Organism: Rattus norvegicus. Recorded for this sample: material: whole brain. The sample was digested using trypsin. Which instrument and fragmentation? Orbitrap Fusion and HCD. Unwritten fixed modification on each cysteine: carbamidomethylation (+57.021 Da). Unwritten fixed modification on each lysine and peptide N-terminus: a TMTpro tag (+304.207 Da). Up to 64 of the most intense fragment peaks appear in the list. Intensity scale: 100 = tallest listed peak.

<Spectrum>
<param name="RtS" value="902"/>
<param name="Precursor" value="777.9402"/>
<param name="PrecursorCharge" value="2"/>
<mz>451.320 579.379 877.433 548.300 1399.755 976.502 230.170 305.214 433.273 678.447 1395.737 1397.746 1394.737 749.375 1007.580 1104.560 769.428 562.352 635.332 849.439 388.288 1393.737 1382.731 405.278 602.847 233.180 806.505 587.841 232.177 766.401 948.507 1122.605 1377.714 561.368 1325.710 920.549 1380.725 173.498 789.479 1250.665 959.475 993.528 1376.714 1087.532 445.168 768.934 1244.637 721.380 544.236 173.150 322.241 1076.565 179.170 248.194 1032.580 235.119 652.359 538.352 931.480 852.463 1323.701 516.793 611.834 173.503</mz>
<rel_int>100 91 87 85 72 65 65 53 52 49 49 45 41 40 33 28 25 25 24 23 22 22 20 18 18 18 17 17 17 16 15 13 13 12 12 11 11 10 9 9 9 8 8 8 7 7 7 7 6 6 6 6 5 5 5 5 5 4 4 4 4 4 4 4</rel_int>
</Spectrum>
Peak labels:
* 305.214 = intact tag
* 405.278 = a1
* 433.273 = b1
* 445.168 = internal DSNQ
* 451.320 = y1
* 548.300 = b2
* 561.368 = y2-H2O
* 562.352 = y2-NH3
* 579.379 = y2
* 635.332 = b3
* 678.447 = y3
* 721.380 = a4
* 749.375 = b4
* 768.934 = p-H2O++
* 769.428 = p-NH3++
* 789.479 = y4-NH3
* 806.505 = y4
* 849.439 = a5
* 877.433 = b5
* 920.549 = y5
* 948.507 = a6
* 959.475 = b6-NH3
* 976.502 = b6
* 1007.580 = y6
* 1076.565 = a7
* 1087.532 = b7-NH3
* 1104.560 = b7
* 1122.605 = y7
Ranking:
  QDSNQVQK: very high
Precursor mass error: -0.0 ppm
Cleavages seen: 7 of 7
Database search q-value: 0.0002
Protein match: Serine--tRNA ligase, mitochondrial (Sars2, D3ZM09)
Position in protein: 124-131
Organism: Rattus norvegicus
Measured neutral mass: 1553.866 Da